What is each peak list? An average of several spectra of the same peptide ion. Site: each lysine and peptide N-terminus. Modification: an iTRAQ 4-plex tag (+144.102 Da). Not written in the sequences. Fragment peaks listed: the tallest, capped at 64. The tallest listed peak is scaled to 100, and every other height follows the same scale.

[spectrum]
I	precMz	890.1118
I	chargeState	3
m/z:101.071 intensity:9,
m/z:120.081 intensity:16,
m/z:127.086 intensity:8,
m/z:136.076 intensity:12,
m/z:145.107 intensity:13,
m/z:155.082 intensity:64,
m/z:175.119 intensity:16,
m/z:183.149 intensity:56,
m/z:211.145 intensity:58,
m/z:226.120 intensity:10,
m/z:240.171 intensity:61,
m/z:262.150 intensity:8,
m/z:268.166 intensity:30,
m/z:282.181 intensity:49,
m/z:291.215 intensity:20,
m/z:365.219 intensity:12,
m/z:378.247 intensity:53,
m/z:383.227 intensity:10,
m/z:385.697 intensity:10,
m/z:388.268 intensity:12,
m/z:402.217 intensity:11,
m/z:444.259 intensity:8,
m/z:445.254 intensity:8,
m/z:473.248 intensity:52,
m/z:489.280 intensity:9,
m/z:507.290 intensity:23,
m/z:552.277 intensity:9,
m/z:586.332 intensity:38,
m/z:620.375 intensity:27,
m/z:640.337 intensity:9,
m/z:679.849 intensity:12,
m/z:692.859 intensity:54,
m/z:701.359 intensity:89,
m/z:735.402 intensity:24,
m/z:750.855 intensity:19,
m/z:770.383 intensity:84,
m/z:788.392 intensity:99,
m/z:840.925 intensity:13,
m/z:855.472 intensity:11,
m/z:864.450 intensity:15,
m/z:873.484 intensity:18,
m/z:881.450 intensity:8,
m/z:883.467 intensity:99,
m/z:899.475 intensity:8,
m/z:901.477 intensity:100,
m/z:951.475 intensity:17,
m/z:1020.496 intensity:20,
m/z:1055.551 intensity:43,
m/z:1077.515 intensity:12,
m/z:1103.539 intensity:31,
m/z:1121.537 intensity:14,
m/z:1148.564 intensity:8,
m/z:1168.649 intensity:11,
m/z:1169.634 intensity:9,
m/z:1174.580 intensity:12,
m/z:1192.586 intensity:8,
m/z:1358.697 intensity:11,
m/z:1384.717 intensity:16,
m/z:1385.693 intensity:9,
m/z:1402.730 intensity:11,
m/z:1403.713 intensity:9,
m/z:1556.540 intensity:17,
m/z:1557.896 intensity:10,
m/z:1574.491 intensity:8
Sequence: EAGALDSLPGIPLATS[+79.9663]SEDLEKS
Probability correct: 75%
Other possibilities: EAGALDSLPGIPLAT[+79.9663]SSEDLEKS (prob. 15%); EAGALDSLPGIPLATSS[+79.9663]EDLEKS (prob. 10%)
Same sequence; the site is what is uncertain.
Organism: Mus musculus
Assignments (best match):
901.477 b8
788.392 b7
883.467 b8-H2O
701.359 b6
770.383 b7-H2O
155.082 int PG
211.145 int LP
183.149 int LP-CO
378.247 y2
473.248 b4
282.181 int PLA
1055.551 b10
586.332 b5
268.166 int LPG
620.375 y4
735.402 y5
507.290 y3
1020.496 y8-H3PO4
750.855 y12²⁺
873.484 a8
951.475 y7
864.450 y6
1121.537 y9-H3PO4
145.107 tag ion
365.219 int PGIP
1402.730 y12-H3PO4
383.227 int PLAT
489.280 y3-H2O
1403.713 y12-H3PO4+i
1192.586 y10-H3PO4
445.254 a4
127.086 int PG-CO

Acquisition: Sample organism: Mus musculus. For these spectra the fragmentation method was HCD.